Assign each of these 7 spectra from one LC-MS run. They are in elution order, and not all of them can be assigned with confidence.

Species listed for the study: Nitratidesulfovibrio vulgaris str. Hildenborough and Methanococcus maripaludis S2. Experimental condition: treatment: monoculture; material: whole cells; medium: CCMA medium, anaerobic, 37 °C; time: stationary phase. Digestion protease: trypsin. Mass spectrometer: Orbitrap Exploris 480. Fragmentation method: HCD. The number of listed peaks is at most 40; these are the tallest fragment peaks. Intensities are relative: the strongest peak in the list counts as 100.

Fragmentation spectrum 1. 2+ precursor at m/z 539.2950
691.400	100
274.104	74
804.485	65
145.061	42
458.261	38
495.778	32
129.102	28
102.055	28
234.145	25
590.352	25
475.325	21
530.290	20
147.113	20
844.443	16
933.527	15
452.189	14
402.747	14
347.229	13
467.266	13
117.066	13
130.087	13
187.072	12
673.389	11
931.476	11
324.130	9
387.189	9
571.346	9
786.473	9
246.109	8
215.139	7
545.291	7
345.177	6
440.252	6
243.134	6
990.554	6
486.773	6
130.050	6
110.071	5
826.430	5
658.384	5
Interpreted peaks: 102.06 (imm E) | 117.07 (a2+) | 129.10 (y1-H2O+) | 130.09 (y1-NH3+) | 145.06 (b2+) | 147.11 (y1+) | 187.07 (int. GE) | 215.14 (int. LT) | 234.15 (y2+) | 243.13 (int. EL) | 246.11 (a3+) | 274.10 (b3+) | 345.18 (int. TDK) | 347.23 (y3+) | 387.19 (b4+) | 402.75 (y7++) | 458.26 (y8-H2O++) | 467.27 (y8++) | 475.33 (y4+) | 486.77 (y9-H2O++) | 495.78 (y9++) | 530.29 (precursor-H2O++) | 590.35 (y5+) | 673.39 (y6-H2O+) | 691.40 (y6+) | 786.47 (y7-H2O+) | 804.49 (y7+) | 826.43 (b8-H2O+) | 844.44 (b8+) | 931.48 (b9+) | 933.53 (y8+) | 990.55 (y9+)
Best match: SGELTDKLSK
ID confidence: 99%
Monoisotopic mass: 1076.5714 Da
Precursor error: +3.8 ppm
Explained intensity: 92%
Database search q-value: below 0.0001
Protein's organism: Methanococcus maripaludis

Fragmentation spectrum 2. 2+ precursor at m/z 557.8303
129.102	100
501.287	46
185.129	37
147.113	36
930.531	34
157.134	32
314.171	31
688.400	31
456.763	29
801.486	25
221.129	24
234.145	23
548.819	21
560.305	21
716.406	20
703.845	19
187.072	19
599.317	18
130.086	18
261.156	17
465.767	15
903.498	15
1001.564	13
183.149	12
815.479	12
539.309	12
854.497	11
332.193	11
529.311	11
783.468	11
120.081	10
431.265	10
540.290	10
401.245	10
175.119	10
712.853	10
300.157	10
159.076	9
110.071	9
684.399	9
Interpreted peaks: 129.10 (y1-H2O+) | 130.09 (y1-NH3+) | 147.11 (y1+) | 157.13 (a2+) | 185.13 (b2+) | 261.16 (y2+) | 300.16 (int. EVA) | 314.17 (b3+) | 332.19 (y3+) | 401.25 (y7++) | 431.27 (y4+) | 456.76 (y8-H2O++) | 465.77 (y8++) | 501.29 (y9++) | 548.82 (precursor-H2O++) | 560.31 (y5+) | 684.40 (b6+) | 688.40 (y6+) | 783.47 (b7+) | 801.49 (y7+) | 854.50 (b8+) | 930.53 (y8+) | 1001.56 (y9+)
Best match: LAELKEVANK
ID confidence: 99%
Monoisotopic mass: 1113.6394 Da
Precursor error: +6.0 ppm
Explained intensity: 70%
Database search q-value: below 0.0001
Protein's organism: Methanococcus maripaludis

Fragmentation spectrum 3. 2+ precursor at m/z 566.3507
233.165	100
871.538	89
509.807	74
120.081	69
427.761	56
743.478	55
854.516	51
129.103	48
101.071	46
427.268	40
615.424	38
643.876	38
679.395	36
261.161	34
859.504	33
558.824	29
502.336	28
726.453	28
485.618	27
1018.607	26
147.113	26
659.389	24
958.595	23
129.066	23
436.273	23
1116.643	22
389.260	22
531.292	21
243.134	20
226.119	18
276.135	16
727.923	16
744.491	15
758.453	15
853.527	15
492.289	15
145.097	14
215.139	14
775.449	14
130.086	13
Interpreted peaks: 101.07 (imm Q) | 120.08 (imm F) | 129.10 (y1-H2O+) | 130.09 (y1-NH3+) | 147.11 (y1+) | 233.17 (a2+) | 261.16 (b2+) | 276.14 (int. FQ) | 427.76 (y7-NH3++) | 436.27 (y7++) | 502.34 (y4+) | 509.81 (y8++) | 615.42 (y5+) | 726.45 (y6-NH3+) | 743.48 (y6+) | 854.52 (y7-NH3+) | 871.54 (y7+) | 1018.61 (y8+)
Best match: LFQQLLNKK
ID confidence: 99%
Monoisotopic mass: 1130.6812 Da
Precursor error: +5.0 ppm
Explained intensity: 62%
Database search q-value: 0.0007
Protein's organism: Methanococcus maripaludis
Apparently also in the isolation window: GADPAGISAVTVKGDIAR, charge 3, m/z 566.65; its peaks: 129.07 (b2+) | 531.29 (y5+) | 659.39 (y6+) | 758.45 (y7+) | 859.50 (y8+) | 1116.64 (y11+)

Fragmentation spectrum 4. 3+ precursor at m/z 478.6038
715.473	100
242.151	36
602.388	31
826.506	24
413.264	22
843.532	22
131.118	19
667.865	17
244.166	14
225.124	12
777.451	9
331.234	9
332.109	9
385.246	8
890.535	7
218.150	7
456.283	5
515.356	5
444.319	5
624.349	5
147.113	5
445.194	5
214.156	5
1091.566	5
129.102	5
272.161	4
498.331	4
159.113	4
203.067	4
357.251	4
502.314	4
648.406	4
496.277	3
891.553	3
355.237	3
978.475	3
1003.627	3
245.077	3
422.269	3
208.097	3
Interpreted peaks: 129.10 (y1-H2O+) | 147.11 (y1+) | 159.11 (a2+) | 244.17 (y2+) | 357.25 (y3+) | 502.31 (y8++) | 624.35 (y10++) | 648.41 (y5+) | 667.87 (y11++) | 777.45 (y6+) | 890.54 (y7+) | 1003.63 (y8+)
Best match: VSDELIEKYLPK
ID confidence: 99%
Monoisotopic mass: 1432.7813 Da
Precursor error: +5.7 ppm
Explained intensity: 18%
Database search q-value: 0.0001
Protein's organism: Methanococcus maripaludis
Apparently also in the isolation window: IQLSALLAK, charge 2, m/z 478.81; its peaks: 218.15 (y2+) | 242.15 (b2+) | 331.23 (y3+) | 355.24 (b3+) | 444.32 (y4+) | 515.36 (y5+) | 602.39 (y6+) | 715.47 (y7+) | 843.53 (y8+)

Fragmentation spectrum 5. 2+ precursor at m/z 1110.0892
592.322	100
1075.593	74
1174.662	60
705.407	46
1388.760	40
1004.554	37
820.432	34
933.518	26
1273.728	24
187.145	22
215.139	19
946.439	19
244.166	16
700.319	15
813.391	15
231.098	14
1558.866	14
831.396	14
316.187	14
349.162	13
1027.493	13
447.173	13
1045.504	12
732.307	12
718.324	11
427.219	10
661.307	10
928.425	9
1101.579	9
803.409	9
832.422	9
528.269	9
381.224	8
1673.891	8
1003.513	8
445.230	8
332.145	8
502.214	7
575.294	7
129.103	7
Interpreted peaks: 129.10 (y1-H2O+) | 187.15 (a2+) | 215.14 (b2+) | 231.10 (int. TE) | 244.17 (y2+) | 316.19 (b3+) | 332.15 (int. TET) | 349.16 (int. PNH) | 381.22 (y3+) | 427.22 (b4-H2O+) | 445.23 (b4+) | 447.17 (int. TETD) | 528.27 (b5-H2O+) | 575.29 (y5-NH3+) | 592.32 (y5+) | 661.31 (b6+) | 700.32 (b7-H2O+) | 705.41 (y6+) | 718.32 (b7+) | 803.41 (y7-NH3+) | 820.43 (y7+) | 928.43 (b9-H2O+) | 933.52 (y8+) | 946.44 (b9+) | 1004.55 (y9+) | 1027.49 (b10-H2O+) | 1045.50 (b10+) | 1075.59 (y10+) | 1101.58 (precursor-NH3++) | 1174.66 (y11+) | 1273.73 (y12+) | 1388.76 (y13+) | 1558.87 (y15+) | 1673.89 (y16+)
Best match: TITETDGLDVVAAIDIPNHPK
ID confidence: 99%
Monoisotopic mass: 2218.1481 Da
Precursor error: +7.1 ppm
Explained intensity: 92%
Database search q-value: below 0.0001
Protein's organism: Methanococcus maripaludis

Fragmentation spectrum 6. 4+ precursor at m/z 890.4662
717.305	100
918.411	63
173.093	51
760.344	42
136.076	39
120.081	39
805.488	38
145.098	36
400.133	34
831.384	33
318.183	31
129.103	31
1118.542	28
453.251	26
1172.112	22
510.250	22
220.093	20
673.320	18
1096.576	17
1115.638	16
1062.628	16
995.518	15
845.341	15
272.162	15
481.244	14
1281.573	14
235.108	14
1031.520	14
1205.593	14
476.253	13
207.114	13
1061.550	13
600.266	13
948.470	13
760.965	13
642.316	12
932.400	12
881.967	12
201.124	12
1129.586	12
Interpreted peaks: 120.08 (imm F) | 136.08 (imm Y) | 145.10 (a2+) | 173.09 (b2+) | 201.12 (int. SL) | 272.16 (b3+) | 476.25 (b5+) | 510.25 (y4+) | 673.32 (y5+) | 760.34 (y6+) | 831.38 (y7+) | 918.41 (y8+) | 995.52 (y18++) | 1096.58 (y30+++) | 1118.54 (y10+) | 1129.59 (y31+++) | 1172.11 (y21++) | 1281.57 (y11+)
Best match: TAVGFVGEVNEIPQKKPEIAGLYSLSASYFGMR
ID confidence: 75%
Other candidates: TAVGFVGEVNEIPQKKPEIAGIYSLSASYFGMR (10%)

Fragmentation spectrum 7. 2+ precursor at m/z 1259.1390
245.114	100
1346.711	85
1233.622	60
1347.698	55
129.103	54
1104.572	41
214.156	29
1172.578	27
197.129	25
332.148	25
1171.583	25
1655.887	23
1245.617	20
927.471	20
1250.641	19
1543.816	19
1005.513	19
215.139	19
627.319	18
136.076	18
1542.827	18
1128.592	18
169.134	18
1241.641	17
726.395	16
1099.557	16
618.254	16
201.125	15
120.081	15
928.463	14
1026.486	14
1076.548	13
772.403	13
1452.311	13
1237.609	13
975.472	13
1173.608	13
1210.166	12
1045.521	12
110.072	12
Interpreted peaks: 136.08 (imm Y) | 169.13 (int. PV-CO) | 197.13 (int. PV) | 215.14 (a2+) | 245.11 (y2+) | 332.15 (y3+) | 627.32 (int. PVLGME) | 975.47 (y9+) | 1005.51 (b8+) | 1104.57 (b9+) | 1128.59 (b20-NH3++) | 1171.58 (y11+) | 1172.58 (y11+ iso1) | 1233.62 (b10+) | 1250.64 (precursor-NH3++) | 1346.71 (b11+) | 1542.83 (b13+) | 1655.89 (b14+)
Best match: LENDRYTLVELPVLGMEVNSPE
ID confidence: 90%
Monoisotopic mass: 2516.2469 Da
Precursor error: +6.6 ppm
Explained intensity: 58%
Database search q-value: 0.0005
Protein's organism: Methanococcus maripaludis